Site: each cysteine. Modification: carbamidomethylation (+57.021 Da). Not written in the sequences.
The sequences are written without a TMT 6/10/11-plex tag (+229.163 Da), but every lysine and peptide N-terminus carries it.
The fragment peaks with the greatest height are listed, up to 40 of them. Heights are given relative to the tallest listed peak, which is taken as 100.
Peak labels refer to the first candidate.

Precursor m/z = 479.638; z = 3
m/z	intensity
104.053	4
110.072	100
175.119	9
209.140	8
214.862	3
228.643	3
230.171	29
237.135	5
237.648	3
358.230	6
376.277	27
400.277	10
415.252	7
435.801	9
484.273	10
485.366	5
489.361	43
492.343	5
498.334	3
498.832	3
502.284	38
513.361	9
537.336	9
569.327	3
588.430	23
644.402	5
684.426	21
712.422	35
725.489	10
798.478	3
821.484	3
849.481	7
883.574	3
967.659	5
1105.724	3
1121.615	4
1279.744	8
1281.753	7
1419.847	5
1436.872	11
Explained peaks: immonium H = 110.07 | y2 = 489.36 | b3 = 502.28 | b5 = 712.42 | whole tag = 230.17 | y1 = 376.28 | y3 = 588.43 | a5 = 684.43 | b3-H2O = 484.27 | y4 = 725.49 | HV-CO internal = 209.14 | b6 = 849.48 | b2 = 415.25 | b1 = 358.23 | HV internal = 237.14 | a6 = 821.48
First choice: QGSPIHVLK
P(correct): 99%
Modifications: only the fixed ones; Source protein: Angio-associated migratory cell protein (AAMP, Q13685)

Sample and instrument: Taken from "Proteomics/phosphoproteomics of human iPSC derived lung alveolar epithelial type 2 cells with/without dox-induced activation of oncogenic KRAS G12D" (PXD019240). Origin (species): Homo sapiens. Sample conditions: strain: iPSC line with NKX2-1 GFP and SFTPC tdTomato reporters; material: iPSC-derived alveolar epithelial type 2 cells; genotype: doxycycline-inducible KRAS G12D in AAVS1; extract: whole proteome; tmt mix: doxycycline vs vehicle. The peptides result from digestion with trypsin. Acquired on Q Exactive HF-X. Processing: isotope clusters collapsed and converted to charge 1; other peaks left as measured.